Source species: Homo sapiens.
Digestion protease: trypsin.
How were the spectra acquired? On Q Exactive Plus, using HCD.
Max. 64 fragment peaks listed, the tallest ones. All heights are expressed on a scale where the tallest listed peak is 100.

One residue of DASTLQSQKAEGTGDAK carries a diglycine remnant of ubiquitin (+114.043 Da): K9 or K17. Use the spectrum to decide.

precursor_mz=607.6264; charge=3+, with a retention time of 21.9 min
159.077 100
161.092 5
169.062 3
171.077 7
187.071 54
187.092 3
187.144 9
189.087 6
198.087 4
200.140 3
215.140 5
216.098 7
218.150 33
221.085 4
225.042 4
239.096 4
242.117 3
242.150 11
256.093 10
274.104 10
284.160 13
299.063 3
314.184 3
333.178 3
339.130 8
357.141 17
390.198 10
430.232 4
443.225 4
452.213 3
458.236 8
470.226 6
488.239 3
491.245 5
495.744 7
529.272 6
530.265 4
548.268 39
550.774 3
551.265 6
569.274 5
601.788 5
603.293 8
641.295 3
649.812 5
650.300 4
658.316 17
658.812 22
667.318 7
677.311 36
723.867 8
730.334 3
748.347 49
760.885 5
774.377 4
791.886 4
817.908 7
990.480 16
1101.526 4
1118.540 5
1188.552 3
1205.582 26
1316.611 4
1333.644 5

With the modification on K9 there is a fit to y6 at 548.268, y7 at 677.311 and y8 at 748.347; with it on K17 there is not. The modification lies on K9, hence DASTLQSQK[+114.0429]AEGTGDAK.

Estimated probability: 0.99
Ions assigned: 159.077: a2, 187.071: b2, 748.347: y8, 548.268: y6, 677.311: y7, 218.150: y2, 1205.582: y11, 658.812: y12-NH3(2+), 357.141: b4-H2O, 658.316: y12-H2O(2+), 990.480: y9, 242.150: internal LQ, 274.104: b3, 390.198: y4, 256.093: b3-H2O, 187.144: internal TL-CO, 603.293: y11(2+), 458.236: internal SQK[+114.0429], 723.867: y13(2+), 495.744: y9(2+), 171.077: internal ST-H2O, 817.908: y15(2+), 667.318: y12(2+), 216.098: internal QS, 551.265: y10-NH3(2+), 470.226: b5-H2O, 529.272: internal SQK[+114.0429]A, 189.087: internal ST, 491.245: y5, 1333.644: y12, 1118.540: y10, 215.140: internal TL, 161.092: internal ST-CO, 443.225: internal K[+114.0429]AE, 198.087: internal QS-H2O, 1316.611: y12-NH3, 774.377: y14(2+), 1101.526: y10-NH3, 530.265: y6-H2O, 430.232: internal STLQ, 200.140: y2-H2O, 333.178: y3, 1188.552: y11-NH3, 488.239: b5, 187.092: y4-NH3(2+), 730.334: y8-H2O, 169.062: b2-H2O, 550.774: y10-H2O(2+), 314.184: internal K[+114.0429]A